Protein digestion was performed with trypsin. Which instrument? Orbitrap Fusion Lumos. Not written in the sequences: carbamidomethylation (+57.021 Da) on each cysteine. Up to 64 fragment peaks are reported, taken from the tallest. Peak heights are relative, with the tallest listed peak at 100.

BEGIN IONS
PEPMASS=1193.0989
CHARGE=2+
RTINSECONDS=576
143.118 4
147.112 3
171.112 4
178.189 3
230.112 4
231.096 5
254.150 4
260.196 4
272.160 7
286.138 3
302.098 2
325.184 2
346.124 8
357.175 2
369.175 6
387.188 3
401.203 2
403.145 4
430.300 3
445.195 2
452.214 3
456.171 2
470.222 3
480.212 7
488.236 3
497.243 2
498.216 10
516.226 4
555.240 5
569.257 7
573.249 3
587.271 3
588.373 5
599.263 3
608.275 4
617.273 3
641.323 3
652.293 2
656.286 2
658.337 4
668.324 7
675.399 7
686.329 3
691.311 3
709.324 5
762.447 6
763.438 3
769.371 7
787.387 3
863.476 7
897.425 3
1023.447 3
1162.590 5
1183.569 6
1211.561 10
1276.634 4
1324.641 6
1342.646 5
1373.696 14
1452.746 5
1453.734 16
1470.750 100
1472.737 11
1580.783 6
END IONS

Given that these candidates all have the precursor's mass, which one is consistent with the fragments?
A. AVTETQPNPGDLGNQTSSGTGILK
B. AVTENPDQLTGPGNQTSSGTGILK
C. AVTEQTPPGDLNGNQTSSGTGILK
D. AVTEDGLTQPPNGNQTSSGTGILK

D.

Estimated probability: 0.99
Ion assignments: 147.112 = y1 +K | 260.196 = y2 +L | 430.300 = y4 +GI | 588.373 = y6 +GT | 675.399 = y7 +S | 863.476 = y9 +TS | 1162.590 = y12 +GNQ | 1276.634 = y13 +N | 1373.696 = y14 +P | 1470.750 = y15 +P | 171.112 = b2 +AV | 272.160 = b3 +T | 401.203 = b4 +E | 516.226 = b5 +D | 573.249 = b6 +G | 686.329 = b7 +L | 787.387 = b8 +T | 1452.746 = y15-H2O | 1453.734 = y15-NH3 | 1580.783 = y16-H2O | 254.150 = b3-H2O | 498.216 = b5-H2O | 555.240 = b6-H2O | 668.324 = b7-H2O | 769.371 = b8-H2O | 897.425 = b9-H2O | 143.118 = a2 | 488.236 = a5 | 658.337 = a7 | 230.112 = int(TQ) | 231.096 = int(TE) | 286.138 = int(DGL) | 302.098 = int(EDG) | 346.124 = int(TED) | 387.188 = int(DGLT) | 403.145 = int(TEDG) | 608.275 = int(PPNGNQ)